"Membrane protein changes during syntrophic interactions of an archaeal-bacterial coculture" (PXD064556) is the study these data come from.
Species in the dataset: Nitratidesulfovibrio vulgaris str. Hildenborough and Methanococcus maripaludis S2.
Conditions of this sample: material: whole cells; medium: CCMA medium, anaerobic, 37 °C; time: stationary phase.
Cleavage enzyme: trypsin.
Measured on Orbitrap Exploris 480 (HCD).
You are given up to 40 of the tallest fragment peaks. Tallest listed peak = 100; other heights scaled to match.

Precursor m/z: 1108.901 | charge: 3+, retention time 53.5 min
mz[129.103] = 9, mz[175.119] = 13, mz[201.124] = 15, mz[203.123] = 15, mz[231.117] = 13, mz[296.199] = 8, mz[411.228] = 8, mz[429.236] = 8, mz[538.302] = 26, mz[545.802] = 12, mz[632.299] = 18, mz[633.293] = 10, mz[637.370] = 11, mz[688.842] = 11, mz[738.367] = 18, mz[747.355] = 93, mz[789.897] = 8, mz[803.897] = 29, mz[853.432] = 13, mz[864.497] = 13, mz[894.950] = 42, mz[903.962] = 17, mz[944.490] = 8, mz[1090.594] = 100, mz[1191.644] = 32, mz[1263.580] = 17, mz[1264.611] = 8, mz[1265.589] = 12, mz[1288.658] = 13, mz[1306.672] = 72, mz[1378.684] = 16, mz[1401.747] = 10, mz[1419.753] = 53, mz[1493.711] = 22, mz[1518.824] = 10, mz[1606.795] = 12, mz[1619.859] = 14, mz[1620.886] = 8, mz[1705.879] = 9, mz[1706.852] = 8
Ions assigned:
| m/z | ion |
|---|---|
| 175.119 | y1+ |
| 201.124 | int VT |
| 203.123 | a2+ |
| 231.117 | b2+ |
| 429.236 | int DLVT |
| 538.302 | y4+ |
| 545.802 | y9++ |
| 633.293 | b11++ |
| 637.370 | y5+ |
| 747.355 | b13++ |
| 803.897 | b14++ |
| 853.432 | b15++ |
| 864.497 | y7+ |
| 894.950 | b16-H2O++ |
| 903.962 | b16++ |
| 944.490 | b17-H2O++ |
| 1090.594 | y9+ |
| 1191.644 | y10+ |
| 1265.589 | b11+ |
| 1288.658 | y11-H2O+ |
| 1306.672 | y11+ |
| 1378.684 | b12+ |
| 1401.747 | y12-H2O+ |
| 1419.753 | y12+ |
| 1493.711 | b13+ |
| 1518.824 | y13+ |
| 1606.795 | b14+ |
| 1619.859 | y14+ |
ID: MVTGGYIREEELDLVTVLDTPEQVVSYIR (90%)
Modified residues: none | Theoretical neutral mass: 3323.6959 Da | Intensity explained: 85% | Cleavages seen: 15 of 28 | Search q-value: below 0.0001 | From protein: Cytokinin riboside 5'-monophosphate phosphoribohydrolase (DVU_1529, Q72BV5) | Neutral mass: 3323.681 Da | Order not fixed by the main ion series: M1-V2, T3-E11, P21-E22, Q23-V24, S26-I28